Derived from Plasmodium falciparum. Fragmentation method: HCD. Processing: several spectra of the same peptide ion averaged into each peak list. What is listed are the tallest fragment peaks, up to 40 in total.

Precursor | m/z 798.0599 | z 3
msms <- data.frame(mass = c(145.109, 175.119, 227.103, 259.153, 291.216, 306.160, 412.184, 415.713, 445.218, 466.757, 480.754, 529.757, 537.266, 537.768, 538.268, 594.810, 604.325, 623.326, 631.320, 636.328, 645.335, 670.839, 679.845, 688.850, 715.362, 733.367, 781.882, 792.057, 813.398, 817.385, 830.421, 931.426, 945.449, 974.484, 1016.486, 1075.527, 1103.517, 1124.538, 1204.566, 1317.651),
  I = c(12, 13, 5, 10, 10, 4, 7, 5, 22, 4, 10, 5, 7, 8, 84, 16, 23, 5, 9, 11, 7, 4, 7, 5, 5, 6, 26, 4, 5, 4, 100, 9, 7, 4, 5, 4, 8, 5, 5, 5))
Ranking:
  (+144.10)-NADNK(+144.10)EDLTSADPEGQIMR (0.99)
Modified residues: an iTRAQ 4-plex tag on the N-terminus and an iTRAQ 4-plex tag on K5
Matched intensity: 89%
Protein's organism: Plasmodium falciparum
Explained peaks:
m/z 145.109: whole tag
m/z 175.119: y1
m/z 227.103: internal-PE
m/z 259.153: b1
m/z 306.160: y2
m/z 412.184: internal-PEGQ
m/z 415.713: y7++
m/z 445.218: b3
m/z 480.754: b6++
m/z 529.757: b7-NH3++
m/z 538.268: b7++
m/z 594.810: b8++
m/z 604.325: y5
m/z 631.320: internal-DNK(+144.10)E
m/z 636.328: b9-H2O++
m/z 645.335: b9++
m/z 679.845: b10-H2O++
m/z 688.850: b10++
m/z 715.362: y6-H2O
m/z 733.367: y6
m/z 781.882: b12++
m/z 792.057: p-H2O+++
m/z 813.398: y7-NH3
m/z 830.421: y7
m/z 945.449: y8
m/z 974.484: y16++
m/z 1016.486: y9
m/z 1075.527: b7
m/z 1103.517: y10
m/z 1204.566: y11
m/z 1317.651: y12